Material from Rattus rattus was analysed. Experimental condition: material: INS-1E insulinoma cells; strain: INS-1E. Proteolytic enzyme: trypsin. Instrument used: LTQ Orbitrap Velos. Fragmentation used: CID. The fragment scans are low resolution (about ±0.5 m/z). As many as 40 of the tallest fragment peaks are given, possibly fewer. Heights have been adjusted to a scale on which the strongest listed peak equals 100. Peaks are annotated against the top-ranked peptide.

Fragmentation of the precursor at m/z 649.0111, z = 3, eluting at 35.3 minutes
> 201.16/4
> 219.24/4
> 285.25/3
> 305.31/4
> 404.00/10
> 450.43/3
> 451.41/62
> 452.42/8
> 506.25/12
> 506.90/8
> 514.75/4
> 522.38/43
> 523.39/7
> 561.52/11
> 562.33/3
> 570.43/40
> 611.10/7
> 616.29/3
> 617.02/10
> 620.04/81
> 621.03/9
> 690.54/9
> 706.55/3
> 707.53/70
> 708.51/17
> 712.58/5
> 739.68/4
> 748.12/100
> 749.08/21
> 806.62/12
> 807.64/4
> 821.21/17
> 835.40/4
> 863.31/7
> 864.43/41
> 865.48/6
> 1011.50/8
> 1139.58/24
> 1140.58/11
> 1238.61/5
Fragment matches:
- y1, 451.41
- y2, 522.38
- y4, 707.53
- y5, 806.62
- y5++, 404.00
- b5, 864.43
- b6, 1011.50
- b7, 1139.58
- b7++, 570.43
- b8, 1238.61
- b8++, 620.04
- b10++, 712.58
- b11++, 748.12
- y4-NH3, 690.54
- b7-H2O++, 561.52
- b8-H2O++, 611.10
- b2 or b6++, 506.25
- y1 13C, 452.42
- y2 13C, 523.39
- y4 13C, 708.51
- y5 13C, 807.64
- b5 13C, 865.48
- b7 13C, 1140.58
Proposed peptide: [iTRAQ8plex]-SNNEDFQVGQAK[iTRAQ8plex], confident
PTMs: an iTRAQ 8-plex tag on the N-terminus and an iTRAQ 8-plex tag on K12 | Molecular formula: C69[13C]14H133N23[15N]2O28 | Theoretical neutral mass: 1944.0162 Da | Share of listed intensity explained: 84% | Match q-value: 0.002 | Observed mass: 1944.011 Da | Peptide ends: one end was not made by the enzyme